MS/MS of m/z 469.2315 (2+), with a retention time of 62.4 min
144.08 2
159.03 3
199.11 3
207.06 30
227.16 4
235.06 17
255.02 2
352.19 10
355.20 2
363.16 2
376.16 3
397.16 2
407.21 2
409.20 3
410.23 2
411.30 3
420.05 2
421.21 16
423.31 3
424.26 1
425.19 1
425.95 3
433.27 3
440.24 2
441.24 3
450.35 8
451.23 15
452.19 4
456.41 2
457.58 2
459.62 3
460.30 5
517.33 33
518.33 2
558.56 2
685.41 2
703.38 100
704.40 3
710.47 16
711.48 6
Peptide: SFWPWSK
ID confidence: 99%
Runners-up: none close
Mods: none
Chemical formula: C48H60N10O10
Bond coverage: 3 of 6
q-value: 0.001
Measured neutral mass: 936.448 Da
Residues whose order the peaks leave open: P4-K7
Peaks accounted for:
159.03  Imm-W
207.06  a2
235.06  b2
352.19  y5++
421.21  b3
425.95  y6++
460.30  precursor-H2O++
517.33  y4
703.38  y5

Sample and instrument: Recorded for this sample: run type: fraction series; organism: Methanosaeta and Candidatus Velamenicoccus archaeovorus (enrichment culture); material: cells; medium: methanogenic medium with limonene as carbon source; fraction: gel slice 10. Protease used: trypsin. Instrument and fragmentation method: LTQ Orbitrap Velos, CID. Low-resolution MS/MS; allow 0.5 m/z on fragment masses.